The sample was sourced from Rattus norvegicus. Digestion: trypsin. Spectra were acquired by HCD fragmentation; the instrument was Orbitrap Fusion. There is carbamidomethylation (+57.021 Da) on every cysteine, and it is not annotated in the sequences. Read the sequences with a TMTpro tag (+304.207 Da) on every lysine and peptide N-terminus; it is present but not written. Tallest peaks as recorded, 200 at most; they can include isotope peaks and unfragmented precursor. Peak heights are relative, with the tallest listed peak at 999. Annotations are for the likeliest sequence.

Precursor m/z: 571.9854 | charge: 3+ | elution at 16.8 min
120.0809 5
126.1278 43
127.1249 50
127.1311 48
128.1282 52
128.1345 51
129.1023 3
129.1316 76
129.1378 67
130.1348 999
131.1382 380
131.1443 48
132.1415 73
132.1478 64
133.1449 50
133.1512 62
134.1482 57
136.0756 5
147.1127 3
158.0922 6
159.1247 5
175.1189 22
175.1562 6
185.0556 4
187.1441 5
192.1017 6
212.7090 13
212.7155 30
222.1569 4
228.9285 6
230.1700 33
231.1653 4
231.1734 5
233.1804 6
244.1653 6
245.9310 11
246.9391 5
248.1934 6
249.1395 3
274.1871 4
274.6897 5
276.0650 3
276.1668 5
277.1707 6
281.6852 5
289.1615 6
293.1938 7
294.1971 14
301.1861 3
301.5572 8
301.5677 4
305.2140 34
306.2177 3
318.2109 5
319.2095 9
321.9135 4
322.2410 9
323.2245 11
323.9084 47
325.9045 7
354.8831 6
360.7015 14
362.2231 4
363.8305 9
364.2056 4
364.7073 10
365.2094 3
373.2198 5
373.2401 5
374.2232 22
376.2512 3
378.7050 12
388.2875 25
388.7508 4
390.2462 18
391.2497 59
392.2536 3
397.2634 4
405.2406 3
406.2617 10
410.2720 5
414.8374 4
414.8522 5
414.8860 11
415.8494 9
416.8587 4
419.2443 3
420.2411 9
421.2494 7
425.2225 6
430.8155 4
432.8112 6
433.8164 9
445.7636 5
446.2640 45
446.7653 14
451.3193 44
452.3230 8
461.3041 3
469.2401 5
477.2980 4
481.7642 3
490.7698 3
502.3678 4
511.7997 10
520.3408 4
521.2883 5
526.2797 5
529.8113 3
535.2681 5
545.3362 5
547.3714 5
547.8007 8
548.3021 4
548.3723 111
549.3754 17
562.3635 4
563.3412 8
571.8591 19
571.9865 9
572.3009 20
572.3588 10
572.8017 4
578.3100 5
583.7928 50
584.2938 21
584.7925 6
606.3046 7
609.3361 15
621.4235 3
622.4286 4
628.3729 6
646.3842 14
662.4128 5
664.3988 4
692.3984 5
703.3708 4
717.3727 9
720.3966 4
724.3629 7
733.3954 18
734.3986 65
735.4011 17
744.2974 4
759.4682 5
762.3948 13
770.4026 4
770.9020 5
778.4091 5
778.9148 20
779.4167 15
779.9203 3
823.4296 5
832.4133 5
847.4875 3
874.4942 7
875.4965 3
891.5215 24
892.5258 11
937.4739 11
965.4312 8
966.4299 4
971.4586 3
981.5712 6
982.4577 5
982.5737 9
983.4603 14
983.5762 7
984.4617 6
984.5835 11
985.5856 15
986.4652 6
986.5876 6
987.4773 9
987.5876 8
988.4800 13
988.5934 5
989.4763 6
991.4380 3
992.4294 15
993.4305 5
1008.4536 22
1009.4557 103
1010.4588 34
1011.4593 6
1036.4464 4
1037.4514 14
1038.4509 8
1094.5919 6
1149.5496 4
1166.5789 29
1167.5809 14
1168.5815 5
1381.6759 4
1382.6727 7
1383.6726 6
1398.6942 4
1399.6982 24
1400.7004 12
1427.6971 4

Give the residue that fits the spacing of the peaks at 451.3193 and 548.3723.
That is a gap of 97.0530, so it matches proline (P) (residue mass 97.0528).

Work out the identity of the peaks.
mz,ion
451.32,y1
548.37,y2
274.69,y2++
823.43,y4
406.26,b1
562.36,b2
281.69,b2++
388.75,b4++
891.52,b5
446.26,b5++
526.28,b6++
1166.58,b7
583.79,b7++
545.34,b2-NH3
646.38,b3-NH3
759.47,b4-NH3
874.49,b5-NH3
1149.55,b7-NH3
571.99,prec+++
305.21,whole tag
126.13,reporter
127.12,reporter
127.13,reporter
128.13,reporter
128.13,reporter
129.13,reporter
129.14,reporter
130.13,reporter
131.14,reporter
131.14,reporter
132.14,reporter
132.15,reporter
133.14,reporter
133.15,reporter
134.15,reporter
306.22,whole tag iso1
446.77,b5++ iso1
452.32,y1 iso1
549.38,y2 iso1
584.29,b7++ iso1
584.79,b7++ iso2
875.50,b5-NH3 iso1
892.53,b5 iso1
1167.58,b7 iso1
1168.58,b7 iso2

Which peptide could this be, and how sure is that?
TRTLDCDPK
Match confidence: almost certain, 98%
Alternative assignments: -

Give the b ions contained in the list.
b1, b2, b4, b5, b6 and b7.

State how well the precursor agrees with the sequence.
m/z calculated: 571.9865. Resulting error: -1.9 ppm.

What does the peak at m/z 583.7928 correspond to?
m/z 583.7928 = b7++; the first 7 residues (TRTLDCD), charge 2+.

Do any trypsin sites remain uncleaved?
1 missed: after R2.